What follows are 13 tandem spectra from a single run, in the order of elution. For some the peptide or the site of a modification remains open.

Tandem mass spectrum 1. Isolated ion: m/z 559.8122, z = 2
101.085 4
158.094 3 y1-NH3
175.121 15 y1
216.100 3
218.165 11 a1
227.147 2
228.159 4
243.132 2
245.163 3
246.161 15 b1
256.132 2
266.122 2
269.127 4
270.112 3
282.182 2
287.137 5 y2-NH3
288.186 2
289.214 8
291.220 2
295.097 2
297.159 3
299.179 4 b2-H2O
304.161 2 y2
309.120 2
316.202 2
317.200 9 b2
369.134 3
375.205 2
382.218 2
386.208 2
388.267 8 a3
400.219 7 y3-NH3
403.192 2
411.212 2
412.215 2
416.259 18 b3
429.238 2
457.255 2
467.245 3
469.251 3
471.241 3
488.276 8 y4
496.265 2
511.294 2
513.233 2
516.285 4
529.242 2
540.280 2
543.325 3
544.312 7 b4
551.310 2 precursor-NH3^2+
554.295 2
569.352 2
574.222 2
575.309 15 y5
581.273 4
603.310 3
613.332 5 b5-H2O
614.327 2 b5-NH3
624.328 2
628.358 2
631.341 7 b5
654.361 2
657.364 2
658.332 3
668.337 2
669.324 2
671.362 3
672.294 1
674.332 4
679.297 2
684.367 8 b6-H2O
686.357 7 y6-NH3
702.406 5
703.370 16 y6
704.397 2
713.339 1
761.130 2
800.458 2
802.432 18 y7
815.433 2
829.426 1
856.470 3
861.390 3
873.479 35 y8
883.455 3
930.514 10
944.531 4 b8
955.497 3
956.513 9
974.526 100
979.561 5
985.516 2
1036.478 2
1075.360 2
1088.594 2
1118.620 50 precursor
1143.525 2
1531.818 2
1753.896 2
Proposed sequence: (itraq4)-TAVQSALER
How sure: confident, 99%
PTMs: an iTRAQ 4-plex tag on the N-terminus
Chemical formula: C44[13C]3H83N14[15N]O16
Precursor error: -10.2 ppm
Explained intensity: 48%
Protein match: ATP synthase subunit delta (atpH, B5ER45)

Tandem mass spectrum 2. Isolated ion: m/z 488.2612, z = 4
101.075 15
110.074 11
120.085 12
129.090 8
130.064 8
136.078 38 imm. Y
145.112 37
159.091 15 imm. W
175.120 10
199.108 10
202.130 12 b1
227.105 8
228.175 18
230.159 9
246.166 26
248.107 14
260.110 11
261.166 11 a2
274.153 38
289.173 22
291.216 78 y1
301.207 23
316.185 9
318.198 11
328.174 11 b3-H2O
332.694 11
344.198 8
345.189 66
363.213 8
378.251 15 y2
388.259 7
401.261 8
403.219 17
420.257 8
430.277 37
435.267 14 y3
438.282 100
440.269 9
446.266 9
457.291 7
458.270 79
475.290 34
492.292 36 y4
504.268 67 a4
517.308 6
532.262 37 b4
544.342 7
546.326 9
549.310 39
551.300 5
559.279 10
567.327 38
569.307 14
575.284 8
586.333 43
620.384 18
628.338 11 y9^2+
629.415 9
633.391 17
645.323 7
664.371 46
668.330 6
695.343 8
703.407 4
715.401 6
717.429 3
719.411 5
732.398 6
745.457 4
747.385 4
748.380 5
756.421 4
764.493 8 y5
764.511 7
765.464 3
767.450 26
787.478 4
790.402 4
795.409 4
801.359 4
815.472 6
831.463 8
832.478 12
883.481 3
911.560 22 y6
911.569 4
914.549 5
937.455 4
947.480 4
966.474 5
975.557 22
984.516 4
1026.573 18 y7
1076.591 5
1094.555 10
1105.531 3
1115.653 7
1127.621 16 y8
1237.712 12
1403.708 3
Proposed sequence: (itraq4)-GSGWYQTDFK(itraq4)GGSK(itraq4)
How sure: probable, 90%
PTMs: an iTRAQ 4-plex tag on the N-terminus, an iTRAQ 4-plex tag on K10 and an iTRAQ 4-plex tag on K14
Chemical formula: C80[13C]9H132N21[15N]3O25
Precursor error: +7.6 ppm
Explained intensity: 25%
Protein match: Zinc ribbon domain-containing protein (DN052_13005, A0A2W1K1T4)

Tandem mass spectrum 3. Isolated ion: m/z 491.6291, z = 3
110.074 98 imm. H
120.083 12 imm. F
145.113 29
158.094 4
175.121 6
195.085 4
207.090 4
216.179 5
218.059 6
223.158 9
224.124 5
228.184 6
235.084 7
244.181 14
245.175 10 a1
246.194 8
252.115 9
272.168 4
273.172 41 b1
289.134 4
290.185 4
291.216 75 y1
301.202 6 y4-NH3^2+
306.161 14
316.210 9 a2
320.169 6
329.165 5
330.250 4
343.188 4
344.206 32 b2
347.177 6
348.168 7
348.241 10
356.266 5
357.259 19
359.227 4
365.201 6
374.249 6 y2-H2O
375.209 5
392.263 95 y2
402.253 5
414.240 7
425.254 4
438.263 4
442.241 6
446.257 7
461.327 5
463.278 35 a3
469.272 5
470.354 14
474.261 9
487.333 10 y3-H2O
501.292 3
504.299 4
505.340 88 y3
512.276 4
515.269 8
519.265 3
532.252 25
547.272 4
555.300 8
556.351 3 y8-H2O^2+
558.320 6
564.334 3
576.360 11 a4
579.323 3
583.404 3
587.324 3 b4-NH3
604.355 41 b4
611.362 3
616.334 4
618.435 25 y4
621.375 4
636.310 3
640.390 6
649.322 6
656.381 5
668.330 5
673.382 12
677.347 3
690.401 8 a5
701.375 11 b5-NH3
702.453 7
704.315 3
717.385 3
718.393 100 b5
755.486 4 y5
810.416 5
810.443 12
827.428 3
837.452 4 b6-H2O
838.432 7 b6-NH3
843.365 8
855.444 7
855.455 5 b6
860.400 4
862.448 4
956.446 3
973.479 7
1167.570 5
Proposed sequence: (itraq4)-QAFLNHILTK(itraq4)
How sure: confident, 99%
PTMs: an iTRAQ 4-plex tag on the N-terminus and an iTRAQ 4-plex tag on K10
Chemical formula: C63[13C]6H113N17[15N]2O16
Precursor error: -6.8 ppm
Explained intensity: 60%
Protein match: Large ribosomal subunit protein bL35 (rpmI, B5EN55)

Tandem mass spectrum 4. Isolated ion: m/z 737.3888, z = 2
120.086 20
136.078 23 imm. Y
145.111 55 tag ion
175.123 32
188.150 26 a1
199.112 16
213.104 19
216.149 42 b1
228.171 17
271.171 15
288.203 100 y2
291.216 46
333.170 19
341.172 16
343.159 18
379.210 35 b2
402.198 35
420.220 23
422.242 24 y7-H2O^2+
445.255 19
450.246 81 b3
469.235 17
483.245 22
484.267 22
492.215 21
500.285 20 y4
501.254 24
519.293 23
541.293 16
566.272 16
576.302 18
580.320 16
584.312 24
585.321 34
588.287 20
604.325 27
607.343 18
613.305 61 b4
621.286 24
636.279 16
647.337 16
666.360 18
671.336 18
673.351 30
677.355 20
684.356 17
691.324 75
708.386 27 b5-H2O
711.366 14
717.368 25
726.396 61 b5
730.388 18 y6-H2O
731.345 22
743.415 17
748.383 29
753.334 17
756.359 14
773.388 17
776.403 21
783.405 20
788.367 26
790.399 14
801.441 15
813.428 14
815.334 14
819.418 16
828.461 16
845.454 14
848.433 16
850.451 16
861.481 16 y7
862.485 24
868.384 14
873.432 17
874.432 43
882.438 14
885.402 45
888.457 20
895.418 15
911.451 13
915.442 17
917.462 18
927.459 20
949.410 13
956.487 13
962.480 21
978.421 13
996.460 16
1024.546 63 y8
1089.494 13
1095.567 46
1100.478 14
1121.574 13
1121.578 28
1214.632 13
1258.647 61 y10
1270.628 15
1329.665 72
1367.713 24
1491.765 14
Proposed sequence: (itraq4)-AYAYLFTPDLR
How sure: confident, 99%
PTMs: an iTRAQ 4-plex tag on the N-terminus
Chemical formula: C68[13C]3H104N15[15N]O18
Precursor error: -10.5 ppm
Explained intensity: 28%
Protein match: Transcription-repair-coupling factor (mfd, A0A2W1K7B8)

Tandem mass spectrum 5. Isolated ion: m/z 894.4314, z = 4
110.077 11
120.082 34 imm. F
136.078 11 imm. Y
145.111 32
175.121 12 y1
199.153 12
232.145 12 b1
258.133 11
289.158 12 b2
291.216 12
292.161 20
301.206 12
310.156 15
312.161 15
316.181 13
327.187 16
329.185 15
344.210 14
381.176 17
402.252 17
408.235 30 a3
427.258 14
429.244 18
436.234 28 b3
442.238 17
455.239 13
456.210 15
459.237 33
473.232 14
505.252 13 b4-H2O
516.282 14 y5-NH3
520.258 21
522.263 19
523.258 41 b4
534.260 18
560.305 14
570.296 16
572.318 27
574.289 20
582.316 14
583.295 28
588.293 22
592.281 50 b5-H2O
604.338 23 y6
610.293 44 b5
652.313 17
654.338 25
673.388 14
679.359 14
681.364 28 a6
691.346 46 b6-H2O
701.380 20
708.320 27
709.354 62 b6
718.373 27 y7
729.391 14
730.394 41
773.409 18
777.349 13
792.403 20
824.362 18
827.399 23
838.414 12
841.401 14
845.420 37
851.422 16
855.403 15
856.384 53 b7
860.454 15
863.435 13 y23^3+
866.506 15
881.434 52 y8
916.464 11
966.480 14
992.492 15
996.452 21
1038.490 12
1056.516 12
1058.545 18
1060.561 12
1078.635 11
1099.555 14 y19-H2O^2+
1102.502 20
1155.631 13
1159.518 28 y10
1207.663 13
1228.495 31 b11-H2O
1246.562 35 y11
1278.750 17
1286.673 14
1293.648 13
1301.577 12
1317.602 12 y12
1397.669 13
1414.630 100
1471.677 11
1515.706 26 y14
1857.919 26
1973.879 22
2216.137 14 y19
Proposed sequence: (itraq4)-SGFSSVM(ox)MDGSLLEDAK(itraq4)TPASYDYNATVTGR
How sure: probable, 90%
Other contenders: (itraq4)-SGFSSVMM(ox)DGSLLEDAK(itraq4)TPASYDYNATVTGR, unlikely, 5%
The doubt is over which residue is modified.
PTMs: an iTRAQ 4-plex tag on the N-terminus, oxidation on M7 and an iTRAQ 4-plex tag on K17
Chemical formula: C147[13C]6H240N38[15N]2O54S2
Precursor error: +3.3 ppm
Explained intensity: 36%
Protein match: Fructose-1,6-bisphosphate aldolase (DN052_12450, A0A2W1K0W2)

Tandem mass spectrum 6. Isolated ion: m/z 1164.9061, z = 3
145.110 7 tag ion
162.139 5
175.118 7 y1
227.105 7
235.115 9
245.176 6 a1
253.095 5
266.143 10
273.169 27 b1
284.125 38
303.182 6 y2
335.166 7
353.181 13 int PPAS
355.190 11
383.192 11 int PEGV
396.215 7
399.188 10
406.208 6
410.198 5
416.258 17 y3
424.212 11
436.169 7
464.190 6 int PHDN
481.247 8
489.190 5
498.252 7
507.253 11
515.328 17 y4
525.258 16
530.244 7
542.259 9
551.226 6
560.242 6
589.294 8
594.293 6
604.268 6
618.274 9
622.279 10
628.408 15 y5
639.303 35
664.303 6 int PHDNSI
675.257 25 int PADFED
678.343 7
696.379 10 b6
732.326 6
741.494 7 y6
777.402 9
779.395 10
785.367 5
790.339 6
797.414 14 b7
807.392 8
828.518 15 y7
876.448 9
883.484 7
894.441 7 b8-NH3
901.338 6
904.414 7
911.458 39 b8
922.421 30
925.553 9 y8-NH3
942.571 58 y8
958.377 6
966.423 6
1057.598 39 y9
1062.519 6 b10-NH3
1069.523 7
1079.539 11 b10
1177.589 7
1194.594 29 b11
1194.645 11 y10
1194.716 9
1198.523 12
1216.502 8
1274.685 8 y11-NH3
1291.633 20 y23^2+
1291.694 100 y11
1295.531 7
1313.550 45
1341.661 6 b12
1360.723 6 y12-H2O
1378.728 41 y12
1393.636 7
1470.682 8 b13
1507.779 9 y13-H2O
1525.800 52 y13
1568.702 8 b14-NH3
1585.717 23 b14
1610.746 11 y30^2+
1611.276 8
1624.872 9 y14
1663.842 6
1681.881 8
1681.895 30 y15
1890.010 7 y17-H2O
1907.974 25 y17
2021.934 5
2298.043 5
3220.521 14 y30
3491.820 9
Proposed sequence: (itraq4)-QPPASATNPADFEDPEGVFSPHDNSIIVLQR
How sure: confident, 99%
PTMs: an iTRAQ 4-plex tag on the N-terminus
Chemical formula: C151[13C]3H234N41[15N]O51
Precursor error: -3.3 ppm
Explained intensity: 59%
Protein match: Transcriptional initiation protein Tat (DN052_12940, A0A2W1K142)

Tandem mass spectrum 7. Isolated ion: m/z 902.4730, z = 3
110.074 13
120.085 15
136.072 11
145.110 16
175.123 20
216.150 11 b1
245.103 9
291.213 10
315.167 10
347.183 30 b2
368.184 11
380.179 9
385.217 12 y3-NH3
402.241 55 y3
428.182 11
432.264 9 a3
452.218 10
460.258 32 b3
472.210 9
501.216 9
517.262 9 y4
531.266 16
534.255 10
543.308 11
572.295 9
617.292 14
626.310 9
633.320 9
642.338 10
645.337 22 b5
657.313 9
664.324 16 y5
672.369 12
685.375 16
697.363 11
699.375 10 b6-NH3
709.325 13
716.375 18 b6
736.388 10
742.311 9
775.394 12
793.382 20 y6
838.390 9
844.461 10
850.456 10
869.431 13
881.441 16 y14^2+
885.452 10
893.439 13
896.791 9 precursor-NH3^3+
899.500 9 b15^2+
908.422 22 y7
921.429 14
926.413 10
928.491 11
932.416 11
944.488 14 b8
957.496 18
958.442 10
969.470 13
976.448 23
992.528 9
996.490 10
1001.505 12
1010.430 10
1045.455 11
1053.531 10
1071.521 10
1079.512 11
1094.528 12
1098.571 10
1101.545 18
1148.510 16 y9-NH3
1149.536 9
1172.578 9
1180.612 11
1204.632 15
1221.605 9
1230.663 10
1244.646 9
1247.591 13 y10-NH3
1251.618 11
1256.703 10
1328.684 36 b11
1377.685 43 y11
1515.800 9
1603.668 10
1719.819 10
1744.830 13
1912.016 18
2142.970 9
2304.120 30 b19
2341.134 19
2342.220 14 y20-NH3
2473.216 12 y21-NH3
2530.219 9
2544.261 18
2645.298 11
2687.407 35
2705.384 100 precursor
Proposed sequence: (itraq4)-AMLANALDRLDLVTRDEFDVQR
How sure: probable, 90%
PTMs: an iTRAQ 4-plex tag on the N-terminus
Chemical formula: C113[13C]3H193N34[15N]O37S
Precursor error: -4.3 ppm
Explained intensity: 39%
Protein match: Ubiquinone biosynthesis accessory factor UbiK (ubiK, A0A2W1K3U4)

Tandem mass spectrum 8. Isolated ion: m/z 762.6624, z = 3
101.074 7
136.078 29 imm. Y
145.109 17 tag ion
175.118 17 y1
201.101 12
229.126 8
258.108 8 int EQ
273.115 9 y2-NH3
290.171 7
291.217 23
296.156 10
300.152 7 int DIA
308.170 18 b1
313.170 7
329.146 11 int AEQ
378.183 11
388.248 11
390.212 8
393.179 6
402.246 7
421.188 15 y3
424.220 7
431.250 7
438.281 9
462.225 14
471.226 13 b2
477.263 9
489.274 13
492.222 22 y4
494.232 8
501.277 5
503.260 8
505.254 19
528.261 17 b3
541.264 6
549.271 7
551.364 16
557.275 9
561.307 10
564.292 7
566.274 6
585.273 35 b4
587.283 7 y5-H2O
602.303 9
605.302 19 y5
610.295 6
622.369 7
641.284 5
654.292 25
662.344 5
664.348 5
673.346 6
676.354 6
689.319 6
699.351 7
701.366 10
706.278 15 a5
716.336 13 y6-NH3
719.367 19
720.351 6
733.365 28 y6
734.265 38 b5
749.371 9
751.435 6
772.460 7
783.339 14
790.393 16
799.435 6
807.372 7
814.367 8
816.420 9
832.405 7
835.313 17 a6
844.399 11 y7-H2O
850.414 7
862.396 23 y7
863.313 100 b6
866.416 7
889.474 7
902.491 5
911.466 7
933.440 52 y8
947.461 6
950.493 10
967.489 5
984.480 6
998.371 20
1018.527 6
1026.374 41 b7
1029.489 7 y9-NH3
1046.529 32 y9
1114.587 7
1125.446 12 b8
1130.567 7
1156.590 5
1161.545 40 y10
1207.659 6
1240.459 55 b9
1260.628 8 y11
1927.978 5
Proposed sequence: (itraq4)-YYGGC(mmts)EYVDIAEQLAMDR
How sure: confident, 99%
PTMs: an iTRAQ 4-plex tag on the N-terminus and methylthio (MMTS) blocking on C5
Chemical formula: C96[13C]3H148N23[15N]O32S3
Precursor error: -11.8 ppm
Explained intensity: 55%
Protein match: Serine hydroxymethyltransferase (glyA, B5ELV3)

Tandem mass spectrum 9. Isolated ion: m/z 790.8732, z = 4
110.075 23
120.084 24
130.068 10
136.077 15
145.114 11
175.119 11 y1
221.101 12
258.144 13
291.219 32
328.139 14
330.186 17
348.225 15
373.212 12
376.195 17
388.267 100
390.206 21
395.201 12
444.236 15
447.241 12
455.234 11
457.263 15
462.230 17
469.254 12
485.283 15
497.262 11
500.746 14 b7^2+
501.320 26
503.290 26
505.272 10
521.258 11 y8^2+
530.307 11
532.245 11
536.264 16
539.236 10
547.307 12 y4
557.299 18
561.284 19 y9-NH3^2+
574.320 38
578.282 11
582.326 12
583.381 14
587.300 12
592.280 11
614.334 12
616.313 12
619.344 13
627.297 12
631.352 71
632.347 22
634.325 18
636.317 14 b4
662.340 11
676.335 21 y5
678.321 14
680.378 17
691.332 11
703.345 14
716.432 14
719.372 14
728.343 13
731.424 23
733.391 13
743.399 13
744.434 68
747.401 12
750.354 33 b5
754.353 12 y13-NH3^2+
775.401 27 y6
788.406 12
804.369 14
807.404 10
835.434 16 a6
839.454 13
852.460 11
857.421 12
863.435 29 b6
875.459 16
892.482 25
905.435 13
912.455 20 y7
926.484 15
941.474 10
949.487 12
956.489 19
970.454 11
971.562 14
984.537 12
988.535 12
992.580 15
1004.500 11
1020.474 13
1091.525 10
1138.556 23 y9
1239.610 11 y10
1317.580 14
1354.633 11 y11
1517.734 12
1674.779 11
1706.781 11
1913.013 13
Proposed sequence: (itraq4)-FSQENLHVFAGLC(mmts)AVDTPEHVEQMLR
How sure: confident, 99%
PTMs: an iTRAQ 4-plex tag on the N-terminus and methylthio (MMTS) blocking on C13
Chemical formula: C135[13C]3H214N37[15N]O41S3
Precursor error: -13.4 ppm
Explained intensity: 17%
Protein match: 3-deoxy-7-phosphoheptulonate synthase (DN052_09695, A0A2W1KEC1)

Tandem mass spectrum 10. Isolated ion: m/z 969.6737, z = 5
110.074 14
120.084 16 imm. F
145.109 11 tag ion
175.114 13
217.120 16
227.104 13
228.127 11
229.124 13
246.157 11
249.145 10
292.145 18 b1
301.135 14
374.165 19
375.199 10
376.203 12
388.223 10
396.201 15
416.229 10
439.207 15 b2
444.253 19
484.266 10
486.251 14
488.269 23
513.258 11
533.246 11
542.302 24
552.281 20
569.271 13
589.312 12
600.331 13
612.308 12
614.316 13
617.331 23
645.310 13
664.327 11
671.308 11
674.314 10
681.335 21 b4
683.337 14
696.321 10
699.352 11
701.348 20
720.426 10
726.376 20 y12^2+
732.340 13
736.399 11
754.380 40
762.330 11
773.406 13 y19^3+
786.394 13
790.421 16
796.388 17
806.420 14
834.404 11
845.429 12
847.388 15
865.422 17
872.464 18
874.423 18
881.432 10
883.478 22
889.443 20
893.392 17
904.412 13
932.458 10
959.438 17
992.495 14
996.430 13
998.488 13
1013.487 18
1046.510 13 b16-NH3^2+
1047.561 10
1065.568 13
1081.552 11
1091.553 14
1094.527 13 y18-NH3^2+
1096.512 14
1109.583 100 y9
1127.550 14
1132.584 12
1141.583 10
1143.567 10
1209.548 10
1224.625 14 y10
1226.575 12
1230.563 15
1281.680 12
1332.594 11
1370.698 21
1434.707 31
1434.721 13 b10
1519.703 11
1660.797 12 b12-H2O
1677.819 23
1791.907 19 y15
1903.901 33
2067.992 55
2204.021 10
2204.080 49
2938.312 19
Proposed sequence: (itraq4)-M(ox)FIEPDK(itraq4)PGDPFEVSDADTMLHYINPEARDPEFVTIFTR
How sure: possible, 60%

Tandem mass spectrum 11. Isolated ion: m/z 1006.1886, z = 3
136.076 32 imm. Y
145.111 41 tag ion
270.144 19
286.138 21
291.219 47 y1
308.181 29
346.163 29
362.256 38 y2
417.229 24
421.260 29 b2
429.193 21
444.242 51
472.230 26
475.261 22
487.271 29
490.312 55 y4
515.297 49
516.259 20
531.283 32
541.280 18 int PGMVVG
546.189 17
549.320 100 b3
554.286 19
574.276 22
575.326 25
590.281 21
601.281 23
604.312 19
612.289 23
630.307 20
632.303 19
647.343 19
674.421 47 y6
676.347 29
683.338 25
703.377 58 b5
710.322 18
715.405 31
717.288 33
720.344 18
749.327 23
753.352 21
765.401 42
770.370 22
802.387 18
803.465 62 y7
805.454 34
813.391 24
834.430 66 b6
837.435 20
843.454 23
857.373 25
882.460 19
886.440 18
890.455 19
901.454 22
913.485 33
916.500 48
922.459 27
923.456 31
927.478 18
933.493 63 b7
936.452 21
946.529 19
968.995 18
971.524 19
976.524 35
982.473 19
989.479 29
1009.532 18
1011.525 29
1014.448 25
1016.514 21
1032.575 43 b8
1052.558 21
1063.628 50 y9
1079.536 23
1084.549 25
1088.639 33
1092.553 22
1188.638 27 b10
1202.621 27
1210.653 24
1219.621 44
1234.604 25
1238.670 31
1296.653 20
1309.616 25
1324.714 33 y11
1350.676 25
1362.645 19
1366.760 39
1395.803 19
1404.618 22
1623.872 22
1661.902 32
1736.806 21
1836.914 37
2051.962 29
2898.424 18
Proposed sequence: (itraq4)-YIQPGMVVGVGTGSTTNFFIEALGAAK(itraq4)
How sure: confident, 99%
PTMs: an iTRAQ 4-plex tag on the N-terminus and an iTRAQ 4-plex tag on K27
Chemical formula: C132[13C]6H218N32[15N]2O39S
Precursor error: -18.0 ppm
Explained intensity: 28%
Protein match: Ribose-5-phosphate isomerase A (rpiA, B5ENJ5)

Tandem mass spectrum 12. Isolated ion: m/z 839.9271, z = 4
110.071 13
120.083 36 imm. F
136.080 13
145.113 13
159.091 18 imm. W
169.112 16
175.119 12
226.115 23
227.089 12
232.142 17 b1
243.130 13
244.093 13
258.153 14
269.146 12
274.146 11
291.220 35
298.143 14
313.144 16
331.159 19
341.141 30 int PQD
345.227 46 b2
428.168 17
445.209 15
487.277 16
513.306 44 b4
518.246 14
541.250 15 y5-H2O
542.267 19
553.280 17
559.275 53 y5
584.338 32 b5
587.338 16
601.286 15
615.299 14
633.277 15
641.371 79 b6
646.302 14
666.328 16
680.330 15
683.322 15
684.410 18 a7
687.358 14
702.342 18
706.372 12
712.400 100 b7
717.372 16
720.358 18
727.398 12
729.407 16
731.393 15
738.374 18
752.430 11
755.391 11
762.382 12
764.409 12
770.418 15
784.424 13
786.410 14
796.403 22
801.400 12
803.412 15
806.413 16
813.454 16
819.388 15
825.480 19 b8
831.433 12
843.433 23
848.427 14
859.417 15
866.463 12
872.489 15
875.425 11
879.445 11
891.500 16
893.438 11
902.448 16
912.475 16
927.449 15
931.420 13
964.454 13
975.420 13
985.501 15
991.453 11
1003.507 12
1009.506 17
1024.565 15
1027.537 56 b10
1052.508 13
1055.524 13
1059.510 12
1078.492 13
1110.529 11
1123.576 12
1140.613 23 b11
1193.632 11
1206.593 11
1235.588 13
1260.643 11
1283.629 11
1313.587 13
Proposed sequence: (itraq4)-SIPAAGAISDLLTPGFGWSMEEGPVGIPQDSI
How sure: probable, 90%
PTMs: an iTRAQ 4-plex tag on the N-terminus
Chemical formula: C148[13C]3H234N35[15N]O48S
Precursor error: +0.7 ppm
Explained intensity: 32%
Protein match: Dynein regulation protein LC7 (DN052_06210, A0A2W1K6J9)

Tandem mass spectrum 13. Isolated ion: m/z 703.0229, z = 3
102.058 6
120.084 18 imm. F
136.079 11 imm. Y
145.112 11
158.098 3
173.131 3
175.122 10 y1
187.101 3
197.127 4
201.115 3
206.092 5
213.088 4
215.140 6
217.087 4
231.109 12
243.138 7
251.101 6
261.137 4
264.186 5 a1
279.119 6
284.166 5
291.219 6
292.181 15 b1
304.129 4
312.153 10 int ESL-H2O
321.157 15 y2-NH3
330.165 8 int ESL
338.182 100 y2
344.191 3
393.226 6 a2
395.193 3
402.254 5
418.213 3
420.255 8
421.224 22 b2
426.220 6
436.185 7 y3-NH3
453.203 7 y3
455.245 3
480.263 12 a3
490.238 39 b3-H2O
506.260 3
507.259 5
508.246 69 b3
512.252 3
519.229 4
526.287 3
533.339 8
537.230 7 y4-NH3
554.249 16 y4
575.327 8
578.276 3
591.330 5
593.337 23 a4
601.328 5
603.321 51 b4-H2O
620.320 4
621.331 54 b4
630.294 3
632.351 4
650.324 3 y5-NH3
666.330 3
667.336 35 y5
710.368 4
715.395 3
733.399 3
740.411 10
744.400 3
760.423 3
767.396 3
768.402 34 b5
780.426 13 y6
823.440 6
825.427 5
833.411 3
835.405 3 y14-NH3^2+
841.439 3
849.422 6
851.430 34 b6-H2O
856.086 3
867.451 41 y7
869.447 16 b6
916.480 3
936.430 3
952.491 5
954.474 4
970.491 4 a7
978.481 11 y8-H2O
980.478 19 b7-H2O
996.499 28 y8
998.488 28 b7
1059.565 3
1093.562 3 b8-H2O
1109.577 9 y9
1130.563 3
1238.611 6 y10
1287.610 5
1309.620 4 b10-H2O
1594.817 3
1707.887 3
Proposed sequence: (itraq4)-FESLFTELESIITDYR
How sure: confident, 99%
PTMs: an iTRAQ 4-plex tag on the N-terminus
Chemical formula: C94[13C]3H147N20[15N]O31
Precursor error: -8.3 ppm
Explained intensity: 74%
Protein match: Uncharacterized protein (DN052_15095, A0A2W1KBE9)

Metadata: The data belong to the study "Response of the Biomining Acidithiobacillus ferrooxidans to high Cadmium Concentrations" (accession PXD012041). Organism of origin: Acidithiobacillus ferrooxidans ATCC 53993. Sample conditions: strain: ATCC 53993; material: cells; itraq mix: control (114), adapted to 100 mM CdSO4 (115), 60 min shock in 75 mM CdSO4 (116). Proteins were cut into peptides with trypsin. Instrument: TripleTOF 5600.